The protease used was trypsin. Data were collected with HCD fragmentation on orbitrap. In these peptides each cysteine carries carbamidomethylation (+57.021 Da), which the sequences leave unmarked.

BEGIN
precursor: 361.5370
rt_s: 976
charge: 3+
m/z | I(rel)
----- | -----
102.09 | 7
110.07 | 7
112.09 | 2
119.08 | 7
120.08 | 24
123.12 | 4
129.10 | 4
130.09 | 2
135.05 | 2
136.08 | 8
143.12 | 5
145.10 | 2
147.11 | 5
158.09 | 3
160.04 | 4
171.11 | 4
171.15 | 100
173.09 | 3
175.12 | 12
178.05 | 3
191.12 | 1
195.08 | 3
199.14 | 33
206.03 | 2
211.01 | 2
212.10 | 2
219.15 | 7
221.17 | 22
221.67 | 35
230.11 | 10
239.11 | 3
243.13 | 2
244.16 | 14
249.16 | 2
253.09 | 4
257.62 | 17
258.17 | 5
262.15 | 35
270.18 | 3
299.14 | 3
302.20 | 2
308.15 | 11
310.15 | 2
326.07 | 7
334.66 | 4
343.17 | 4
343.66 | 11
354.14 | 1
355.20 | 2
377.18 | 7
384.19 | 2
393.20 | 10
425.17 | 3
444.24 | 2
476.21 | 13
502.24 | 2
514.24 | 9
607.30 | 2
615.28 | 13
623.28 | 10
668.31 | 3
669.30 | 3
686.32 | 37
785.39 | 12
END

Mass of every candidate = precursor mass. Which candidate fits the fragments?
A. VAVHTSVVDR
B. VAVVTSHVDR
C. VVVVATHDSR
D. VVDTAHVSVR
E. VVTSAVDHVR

Choice C, VVVVATHDSR. The b and y ion matches total 3 for A, 3 for B, 12 for C, 2 for D and 2 for E.

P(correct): 0.99
Fragment assignments: imm. H at 110.07, imm. R-NH3 at 112.09, internal VA-CO at 143.12, internal AT-CO at 145.10, y1-NH3 at 158.09, internal VA at 171.11, a2 at 171.15, internal AT at 173.09, y1 at 175.12, b2 at 199.14, internal TH at 239.11, internal HD at 253.09, y4²⁺ at 257.62, y2 at 262.15, internal VVA at 270.18, y5-H2O²⁺ at 299.14, y5²⁺ at 308.15, internal ATH at 310.15, y6-H2O²⁺ at 334.66, y6²⁺ at 343.66, internal THD at 354.14, y3 at 377.18, y7-H2O²⁺ at 384.19, y7²⁺ at 393.20, internal ATHD at 425.17, y4 at 514.24, y5 at 615.28, y6-H2O at 668.31, y6-NH3 at 669.30, y6 at 686.32, y7 at 785.39